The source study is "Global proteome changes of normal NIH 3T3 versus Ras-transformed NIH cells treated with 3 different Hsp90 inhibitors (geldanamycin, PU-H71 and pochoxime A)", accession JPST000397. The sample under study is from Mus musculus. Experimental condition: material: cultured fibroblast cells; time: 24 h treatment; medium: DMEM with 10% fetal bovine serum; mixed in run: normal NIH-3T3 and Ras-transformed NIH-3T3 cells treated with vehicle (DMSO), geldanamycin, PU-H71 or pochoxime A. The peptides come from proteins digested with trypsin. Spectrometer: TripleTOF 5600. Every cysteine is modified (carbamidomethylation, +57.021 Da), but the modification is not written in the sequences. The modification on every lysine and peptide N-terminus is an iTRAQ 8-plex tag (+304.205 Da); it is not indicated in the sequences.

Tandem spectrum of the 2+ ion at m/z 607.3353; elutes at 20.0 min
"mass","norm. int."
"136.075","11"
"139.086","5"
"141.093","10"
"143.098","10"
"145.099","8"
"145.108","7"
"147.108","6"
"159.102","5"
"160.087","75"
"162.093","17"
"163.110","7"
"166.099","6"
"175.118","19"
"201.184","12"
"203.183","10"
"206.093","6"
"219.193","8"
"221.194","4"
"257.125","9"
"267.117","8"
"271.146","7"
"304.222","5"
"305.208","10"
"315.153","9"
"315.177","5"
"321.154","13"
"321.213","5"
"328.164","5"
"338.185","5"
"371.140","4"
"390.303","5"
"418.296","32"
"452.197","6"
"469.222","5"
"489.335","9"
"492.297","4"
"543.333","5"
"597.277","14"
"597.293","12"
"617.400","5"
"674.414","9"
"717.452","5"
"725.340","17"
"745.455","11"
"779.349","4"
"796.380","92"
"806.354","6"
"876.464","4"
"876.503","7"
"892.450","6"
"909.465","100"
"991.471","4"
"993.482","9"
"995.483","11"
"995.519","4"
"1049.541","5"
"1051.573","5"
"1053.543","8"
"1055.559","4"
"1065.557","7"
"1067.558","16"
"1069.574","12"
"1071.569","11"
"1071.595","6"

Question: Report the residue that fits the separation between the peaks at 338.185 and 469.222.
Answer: Spacing 131.037 -> methionine (M), residue mass 131.040.

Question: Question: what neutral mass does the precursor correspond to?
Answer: The expression (m/z − 1.00728) × 2 evaluates to 1212.656 Da.

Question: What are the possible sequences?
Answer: IAQGAMYR
Conf.: 0.99

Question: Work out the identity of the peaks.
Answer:
| m/z | ion |
|---|---|
| 136.075 | immonium Y |
| 175.118 | y1 |
| 257.125 | AQG internal |
| 321.154 | y2-17 |
| 328.164 | AQGA internal |
| 338.185 | y2 |
| 390.303 | a1 |
| 418.296 | b1 |
| 452.197 | y3-17 |
| 469.222 | y3 |
| 489.335 | b2 |
| 597.277 | y5 |
| 617.400 | b3 |
| 674.414 | b4 |
| 725.340 | y6 |
| 745.455 | b5 |
| 779.349 | y7-17 |
| 796.380 | y7 |
| 876.503 | b6 |

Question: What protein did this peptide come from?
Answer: Annexin A6 (Anxa6, P14824), residues 4 to 11 (shared; other genes: 1).

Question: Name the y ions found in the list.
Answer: y1, y2, y3, y5, y6 and y7.

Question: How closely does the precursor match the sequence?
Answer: The theoretical value, m/z 607.3369, yields a relative error of -2.6 ppm.

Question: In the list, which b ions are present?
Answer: b1, b2, b3, b4, b5 and b6.